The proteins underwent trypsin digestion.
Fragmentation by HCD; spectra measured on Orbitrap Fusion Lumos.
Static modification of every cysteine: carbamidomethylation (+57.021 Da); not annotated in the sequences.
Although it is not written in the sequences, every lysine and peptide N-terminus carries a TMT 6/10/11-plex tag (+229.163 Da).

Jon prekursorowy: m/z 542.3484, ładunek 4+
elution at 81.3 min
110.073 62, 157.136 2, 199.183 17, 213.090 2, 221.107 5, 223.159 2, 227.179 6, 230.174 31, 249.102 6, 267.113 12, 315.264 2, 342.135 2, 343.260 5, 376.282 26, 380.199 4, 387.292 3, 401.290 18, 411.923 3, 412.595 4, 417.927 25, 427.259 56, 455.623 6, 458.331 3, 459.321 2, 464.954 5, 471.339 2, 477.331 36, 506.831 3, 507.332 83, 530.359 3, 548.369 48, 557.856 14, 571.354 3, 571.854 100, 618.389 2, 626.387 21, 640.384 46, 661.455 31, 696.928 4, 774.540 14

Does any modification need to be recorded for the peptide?
None to report.

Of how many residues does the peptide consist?
It has 13 residues.

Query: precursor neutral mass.
The expression (m/z − 1.00728) × 4 evaluates to 2165.364 Da.

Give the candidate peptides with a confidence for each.
#1 LTKPDEHIIIATK (confident)

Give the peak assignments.
m/z 571.854: b6(2+)
m/z 507.332: b5(2+)
m/z 110.073: Imm-H
m/z 427.259: b7(3+)
m/z 548.369: y3
m/z 640.384: b7(2+)
m/z 477.331: y2
m/z 230.174: intact tag
m/z 661.455: y4
m/z 376.282: y1
m/z 401.290: b3(2+)
m/z 199.183: int. II-CO
m/z 774.540: y5
m/z 267.113: int. EH
m/z 249.102: int. EH-H2O
m/z 227.179: int. II
m/z 343.260: b1
m/z 464.954: b8(3+)
m/z 696.928: b8(2+)
m/z 380.199: int. EHI
m/z 530.359: y3-H2O
m/z 315.264: a1
m/z 213.090: int. PD
m/z 342.135: int. PDE
m/z 459.321: y2-H2O

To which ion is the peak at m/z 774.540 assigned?
Ion y5 is the peak at m/z 774.540: the last 5 residues (IIATK), charge 1+.

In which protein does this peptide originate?
DNA gyrase subunit A (gyrA, B8FXX1), residues 656 to 668.